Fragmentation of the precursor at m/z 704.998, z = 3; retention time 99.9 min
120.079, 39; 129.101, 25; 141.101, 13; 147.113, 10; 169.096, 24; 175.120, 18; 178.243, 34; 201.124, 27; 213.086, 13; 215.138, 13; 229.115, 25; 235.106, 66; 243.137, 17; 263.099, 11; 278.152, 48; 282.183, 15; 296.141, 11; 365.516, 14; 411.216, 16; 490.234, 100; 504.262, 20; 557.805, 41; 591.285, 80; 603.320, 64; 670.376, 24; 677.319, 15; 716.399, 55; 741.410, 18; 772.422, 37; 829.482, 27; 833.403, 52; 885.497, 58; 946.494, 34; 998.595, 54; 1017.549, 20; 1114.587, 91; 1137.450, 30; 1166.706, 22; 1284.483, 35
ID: DFSEENKDDGFLILPDMK - highly likely
Modified residues: none | Theoretical neutral mass: 2111.9721 Da | Backbone bonds with an ion: 8 of 17 | Neutral mass: 2111.972 Da
Annotated peaks:
490.234: y4
235.106: a2
603.320: y5
716.399: y6
278.152: y2
120.079: immonium F
1284.483: b11
1137.450: b10
829.482: y7
129.101: y1-H2O
263.099: b2
147.113: y1

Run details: Recorded for this sample: organism: Saccharomyces cerevisiae. Peptides were produced with trypsin as the protease. Ion dissociation was performed by HCD.